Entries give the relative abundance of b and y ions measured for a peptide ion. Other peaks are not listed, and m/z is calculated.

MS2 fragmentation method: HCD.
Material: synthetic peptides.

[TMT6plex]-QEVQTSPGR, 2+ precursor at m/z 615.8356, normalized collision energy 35
175.119	100	y1
329.193	46	y3
358.229	50	b1
416.225	14	y4
487.271	71	b2
586.340	53	b3
645.331	21	y6
714.398	45	b4
744.400	56	y7
815.446	31	b5
873.442	54	y8
902.478	78	b6

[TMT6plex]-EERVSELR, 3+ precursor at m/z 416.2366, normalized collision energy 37
175.119	100	y1
252.642	2	y4^2
288.203	100	y2
322.682	27	b3^2
359.213	41	b1
372.216	5	b4^2
380.227	20	y6^2
415.732	22	b5^2
417.246	15	y3
444.749	43	y7^2
480.253	60	b6^2
488.255	30	b2
504.278	73	y4
536.795	13	b7^2
603.346	37	y5
743.425	3	b4
959.500	2	b6

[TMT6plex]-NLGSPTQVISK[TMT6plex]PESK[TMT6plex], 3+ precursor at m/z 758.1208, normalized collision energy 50
344.213	100	b1
376.276	14	y1
457.297	30	b2
463.308	23	y2
514.319	46	b3
592.350	5	y3
601.351	48	b4
689.403	29	y4
698.403	1	b5
799.451	8	b6
927.510	8	b7
1026.578	2	b8

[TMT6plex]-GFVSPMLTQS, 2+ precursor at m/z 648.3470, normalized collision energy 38
106.050	5	y1
234.108	11	y2
287.192	8	b1
335.156	6	y3
434.260	40	b2
533.328	52	b3
620.361	100	b4
717.413	6	b5
848.454	81	b6
961.538	11	b7
1062.586	2	b8

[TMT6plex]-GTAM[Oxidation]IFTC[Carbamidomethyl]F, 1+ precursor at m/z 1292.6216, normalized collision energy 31
287.192	13	b1
326.117	12	y2
388.239	40	b2
427.165	9	y3
459.276	87	b3
606.312	100	b4
719.396	58	b5
866.464	54	b6
967.512	28	b7
1127.543	15	b8

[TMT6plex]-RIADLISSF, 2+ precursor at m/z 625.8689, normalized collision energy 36
166.086	28	y1
253.118	22	y2
340.150	3	y3
343.213	100	b4^2
386.271	3	b1
399.755	36	b5^2
456.297	28	b6^2
499.813	26	b7^2
543.329	13	b8^2
570.393	2	b3
685.419	53	b4
798.503	42	b5
911.588	21	b6
998.620	11	b7
1085.652	4	b8

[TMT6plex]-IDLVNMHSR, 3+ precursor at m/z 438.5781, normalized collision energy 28
175.119	5	y1
200.109	10	y3^2
262.151	17	y2
265.629	8	y4^2
322.650	14	y5^2
343.254	4	b1
372.185	5	y6^2
399.210	41	y3
428.727	4	y7^2
458.281	67	b2
526.792	1	b7^2
530.250	25	y4
571.365	100	b3
644.293	63	y5
670.434	23	b4
743.362	3	y6
784.477	17	b5
915.517	3	b6

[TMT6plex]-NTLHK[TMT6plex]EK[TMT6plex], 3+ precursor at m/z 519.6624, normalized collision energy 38
344.213	49	b1
376.276	100	y1
431.792	54	y3^2
445.261	50	b2
500.321	79	y4^2
505.318	94	y2
526.834	39	b5^2
556.863	52	y5^2
558.345	54	b3
591.356	39	b6^2
607.387	63	y6^2
695.404	30	b4
862.576	13	y3

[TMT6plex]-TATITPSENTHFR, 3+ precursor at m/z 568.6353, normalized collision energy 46
175.119	23	y1
230.127	1	y3^2
322.187	11	y2
331.218	21	b1
402.255	43	b2
503.303	100	b3
560.294	6	y4
616.387	22	b4
674.337	10	y5
717.434	6	b5
803.379	6	y6
890.411	17	y7
987.464	12	y8

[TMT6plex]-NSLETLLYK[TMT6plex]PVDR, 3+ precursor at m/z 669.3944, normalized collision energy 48
175.119	100	y1
290.146	6	y2
344.213	29	b1
389.214	2	y3
422.266	2	y5^2
431.245	50	b2
486.267	35	y4
503.798	3	y6^2
544.329	29	b3
560.340	2	y7^2
616.882	1	y8^2
673.372	48	b4
760.958	1	b9^2
774.419	32	b5
843.525	6	y5
887.504	14	b6
1000.588	7	b7
1006.588	6	y6
1119.672	4	y7
1163.651	1	b8
1232.756	3	y8
1333.804	2	y9
1462.847	1	y10

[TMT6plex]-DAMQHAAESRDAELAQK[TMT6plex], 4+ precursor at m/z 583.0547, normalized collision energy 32
345.197	20	b1
376.276	37	y1
406.700	24	b5^2
416.234	50	b2
442.218	9	b6^2
477.737	4	b7^2
481.228	4	b11^3
504.334	30	y2
504.907	2	b12^3
547.275	65	b3
547.921	5	b13^3
552.295	4	y13^3
575.371	30	y3
585.616	1	b14^3
585.774	2	b9^2
623.851	25	y9^2
675.333	100	b4
688.456	9	y4
721.338	5	b11^2
723.891	49	y11^2
756.857	2	b12^2
759.410	58	y12^2
812.392	4	b5
817.498	5	y5
821.378	19	b13^2
827.939	13	y13^2
877.920	6	b14^2
888.535	6	y6
891.968	2	y14^2
913.439	3	b15^2
1003.562	4	y7
1083.509	1	b8

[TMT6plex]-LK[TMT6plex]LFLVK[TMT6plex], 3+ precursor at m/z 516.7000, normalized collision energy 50
343.254	74	b1
350.760	74	b2^2
376.276	100	y1
407.302	59	b3^2
475.344	55	y2
480.836	41	b4^2
537.378	7	b5^2
586.912	1	b6^2
588.428	32	y3
603.423	4	y6^2
700.512	30	b2
735.497	26	y4
813.596	16	b3
848.581	11	y5
960.665	10	b4
1073.749	2	b5

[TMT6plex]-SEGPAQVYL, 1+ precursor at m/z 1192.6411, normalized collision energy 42
295.165	3	y2
317.202	81	b1
394.234	31	y3
446.245	100	b2
503.266	85	b3
600.319	28	b4
671.356	46	b5
799.415	37	b6
898.483	2	b7